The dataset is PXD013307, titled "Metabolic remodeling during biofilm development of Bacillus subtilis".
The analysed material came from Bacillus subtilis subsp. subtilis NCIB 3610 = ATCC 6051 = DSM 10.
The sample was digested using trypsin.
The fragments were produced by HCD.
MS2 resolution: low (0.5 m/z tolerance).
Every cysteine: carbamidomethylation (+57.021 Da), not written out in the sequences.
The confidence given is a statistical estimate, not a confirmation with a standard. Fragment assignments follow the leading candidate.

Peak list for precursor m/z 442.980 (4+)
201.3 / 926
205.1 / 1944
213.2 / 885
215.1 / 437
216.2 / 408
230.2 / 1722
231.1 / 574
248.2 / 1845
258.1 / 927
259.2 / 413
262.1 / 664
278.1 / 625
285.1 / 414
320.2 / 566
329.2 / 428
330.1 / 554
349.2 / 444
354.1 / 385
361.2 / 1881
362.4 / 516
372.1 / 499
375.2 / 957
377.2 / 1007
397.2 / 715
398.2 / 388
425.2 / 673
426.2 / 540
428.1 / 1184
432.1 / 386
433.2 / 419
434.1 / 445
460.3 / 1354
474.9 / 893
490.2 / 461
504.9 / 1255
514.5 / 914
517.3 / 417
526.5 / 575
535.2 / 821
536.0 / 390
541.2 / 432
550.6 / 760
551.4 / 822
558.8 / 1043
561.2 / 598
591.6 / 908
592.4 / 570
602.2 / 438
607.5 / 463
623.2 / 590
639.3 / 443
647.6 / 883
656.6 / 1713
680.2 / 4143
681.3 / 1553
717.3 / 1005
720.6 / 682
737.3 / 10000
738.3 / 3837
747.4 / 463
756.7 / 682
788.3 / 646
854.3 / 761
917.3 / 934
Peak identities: {"375.2": "y3", "602.2": "y5", "717.3": "y6", "854.3": "y7", "535.2": "y9²⁺", "656.6": "y11²⁺", "504.9": "y13³⁺", "258.1": "b2", "329.2": "b3", "230.2": "a2", "428.1": "y7²⁺ or b11³⁺"}
Peptide: AWAEELSKHDNITVR
Reliability: 99%
Runners-up: none found
Modifications: none
Chemical formula: C77H121N23O25
Calculated mass: 1767.8904 Da
Backbone bonds with an ion: 8 of 14
Precursor neutral mass: 1767.891 Da